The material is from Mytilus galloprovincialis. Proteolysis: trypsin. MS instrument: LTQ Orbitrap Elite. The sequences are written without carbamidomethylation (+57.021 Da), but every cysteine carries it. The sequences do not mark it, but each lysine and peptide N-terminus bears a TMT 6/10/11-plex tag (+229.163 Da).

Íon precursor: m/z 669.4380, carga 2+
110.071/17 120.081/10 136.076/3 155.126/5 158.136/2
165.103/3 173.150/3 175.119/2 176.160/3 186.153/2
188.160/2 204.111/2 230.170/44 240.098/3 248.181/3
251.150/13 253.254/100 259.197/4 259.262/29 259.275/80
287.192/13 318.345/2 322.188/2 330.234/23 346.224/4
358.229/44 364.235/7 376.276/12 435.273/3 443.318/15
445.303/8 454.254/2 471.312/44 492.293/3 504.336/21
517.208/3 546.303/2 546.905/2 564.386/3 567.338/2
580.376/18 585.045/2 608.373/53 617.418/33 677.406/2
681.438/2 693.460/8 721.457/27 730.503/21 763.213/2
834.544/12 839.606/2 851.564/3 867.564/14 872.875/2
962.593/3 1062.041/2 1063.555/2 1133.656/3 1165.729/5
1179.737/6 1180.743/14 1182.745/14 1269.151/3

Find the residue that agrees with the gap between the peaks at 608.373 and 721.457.
Taking the difference yields 113.084, in agreement with leucine or isoleucine (L/I), residue mass 113.084.

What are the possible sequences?
GAIHLLQK
Estimated confidence: 0.99

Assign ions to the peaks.
* 110.071 = immonium H
* 230.170 = tag ion
* 251.150 = internal IH
* 259.197 = a1
* 287.192 = b1
* 322.188 = internal AIH
* 330.234 = a2
* 358.229 = b2
* 364.235 = internal IHL
* 376.276 = y1
* 435.273 = internal AIHL
* 443.318 = a3
* 471.312 = b3
* 492.293 = internal HLLQ
* 504.336 = y2
* 580.376 = a4
* 608.373 = b4
* 617.418 = y3
* 693.460 = a5
* 721.457 = b5
* 730.503 = y4
* 834.544 = b6
* 867.564 = y5
* 962.593 = b7

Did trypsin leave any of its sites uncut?
No site was missed.

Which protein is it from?
Superoxide dismutase, Cu-Zn family (MGAL_10B006249, A0A8B6H5V4), residues 166 to 173 (not unique: other genes encoding it, 1).